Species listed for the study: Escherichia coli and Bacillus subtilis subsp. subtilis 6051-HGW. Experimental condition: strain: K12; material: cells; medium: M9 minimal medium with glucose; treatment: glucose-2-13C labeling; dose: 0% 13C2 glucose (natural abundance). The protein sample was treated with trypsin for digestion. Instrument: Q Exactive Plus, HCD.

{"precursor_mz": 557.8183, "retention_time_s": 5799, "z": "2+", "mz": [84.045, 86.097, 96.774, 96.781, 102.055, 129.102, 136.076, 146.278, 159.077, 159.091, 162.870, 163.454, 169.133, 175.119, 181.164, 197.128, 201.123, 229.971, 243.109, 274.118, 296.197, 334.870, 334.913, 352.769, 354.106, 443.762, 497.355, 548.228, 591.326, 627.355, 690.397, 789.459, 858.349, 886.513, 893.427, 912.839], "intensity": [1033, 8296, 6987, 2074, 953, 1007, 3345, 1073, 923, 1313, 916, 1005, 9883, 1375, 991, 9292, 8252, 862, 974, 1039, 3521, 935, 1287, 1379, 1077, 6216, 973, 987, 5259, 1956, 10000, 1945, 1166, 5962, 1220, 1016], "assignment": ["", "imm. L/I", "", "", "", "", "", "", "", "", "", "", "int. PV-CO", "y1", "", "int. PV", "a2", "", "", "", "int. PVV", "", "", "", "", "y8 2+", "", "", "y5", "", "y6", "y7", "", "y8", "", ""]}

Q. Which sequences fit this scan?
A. DIPVVMLTAR (almost certain)

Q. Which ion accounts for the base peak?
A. m/z 690.397 is y6: the last 6 residues (VMLTAR), charge 1+.

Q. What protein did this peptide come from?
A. Phosphate regulon transcriptional regulatory protein PhoB (phoB, P0AFJ6, Escherichia coli), residues 76 to 85.

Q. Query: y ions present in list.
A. y1, y5, y6, y7 and y8.